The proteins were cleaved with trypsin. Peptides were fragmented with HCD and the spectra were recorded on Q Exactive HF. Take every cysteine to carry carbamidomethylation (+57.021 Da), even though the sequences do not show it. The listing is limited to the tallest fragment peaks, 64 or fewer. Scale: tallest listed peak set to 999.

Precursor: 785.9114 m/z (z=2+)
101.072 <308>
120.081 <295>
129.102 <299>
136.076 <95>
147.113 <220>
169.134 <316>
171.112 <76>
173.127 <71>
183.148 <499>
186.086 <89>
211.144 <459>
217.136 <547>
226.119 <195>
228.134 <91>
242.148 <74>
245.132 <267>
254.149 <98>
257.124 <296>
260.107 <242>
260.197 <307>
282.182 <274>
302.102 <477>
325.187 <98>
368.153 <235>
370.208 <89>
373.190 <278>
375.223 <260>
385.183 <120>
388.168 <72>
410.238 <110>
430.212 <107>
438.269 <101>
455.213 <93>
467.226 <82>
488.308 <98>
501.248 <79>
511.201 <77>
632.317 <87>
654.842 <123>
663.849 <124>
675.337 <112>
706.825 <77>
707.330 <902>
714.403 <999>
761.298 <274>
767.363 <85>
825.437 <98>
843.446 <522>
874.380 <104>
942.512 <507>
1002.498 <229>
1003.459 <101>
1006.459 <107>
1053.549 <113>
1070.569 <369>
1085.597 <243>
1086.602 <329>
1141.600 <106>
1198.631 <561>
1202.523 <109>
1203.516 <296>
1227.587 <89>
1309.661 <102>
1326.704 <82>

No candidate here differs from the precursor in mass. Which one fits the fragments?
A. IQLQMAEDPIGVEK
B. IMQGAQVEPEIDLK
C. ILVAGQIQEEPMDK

IMQGAQVEPEIDLK (B).

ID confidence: confident, 99%
Marked peaks: 101.07 imm(Q), 129.10 y1-H2O, 147.11 y1, 186.09 QG internal, 217.14 a2, 228.13 QV internal, 245.13 b2, 257.12 QGA internal, 260.11 MQ internal, 260.20 y2, 373.19 b3, 375.22 y3, 385.18 QGAQ internal, 430.21 b4, 455.21 VEPE internal, 488.31 y4, 501.25 b5, 654.84 y12-H2O++, 663.85 y12++, 714.40 y6, 825.44 y7-H2O, 843.45 y7, 942.51 y8, 1053.55 y9-NH3, 1070.57 y9, 1141.60 y10, 1198.63 y11, 1309.66 y12-NH3